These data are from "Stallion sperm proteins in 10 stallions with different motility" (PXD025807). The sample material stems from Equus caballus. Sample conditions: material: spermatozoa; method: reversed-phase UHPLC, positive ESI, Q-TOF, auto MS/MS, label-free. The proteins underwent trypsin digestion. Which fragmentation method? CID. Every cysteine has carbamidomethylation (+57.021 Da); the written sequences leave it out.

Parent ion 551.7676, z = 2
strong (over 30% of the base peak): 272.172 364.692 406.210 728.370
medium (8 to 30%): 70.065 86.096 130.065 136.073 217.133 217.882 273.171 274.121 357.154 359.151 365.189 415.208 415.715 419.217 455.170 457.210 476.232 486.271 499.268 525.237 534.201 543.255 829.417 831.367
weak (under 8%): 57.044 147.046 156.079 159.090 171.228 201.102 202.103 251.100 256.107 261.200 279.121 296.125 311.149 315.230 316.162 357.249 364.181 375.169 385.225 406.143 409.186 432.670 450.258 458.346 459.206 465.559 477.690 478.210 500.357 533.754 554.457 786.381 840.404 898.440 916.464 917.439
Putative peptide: WSTPPFDPR
Match probability: 98%
Could also be: none close
Elemental formula: C52H71N13O14; Error: -3.4 ppm; Matched intensity: 54%; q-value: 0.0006; Measured neutral mass: 1101.521 Da; Residues whose order the peaks leave open: P5-D7, P8-R9
Peaks accounted for: 272.17 = y_2, 316.16 = y_5²⁺, 728.37 = y_6, 364.69 = y_6²⁺, 829.42 = y_7, 415.21 = y_7²⁺, 916.46 = y_8, 274.12 = b_2, 375.17 = b_3, 831.37 = b_7, 406.21 = y_7-H2O²⁺, 898.44 = y_8-H2O, 256.11 = b_2-H2O, 357.15 = b_3-H2O, 543.26 = prec-NH3²⁺, 457.21 = int(PPFD), 70.07 = P immonium, 159.09 = W immonium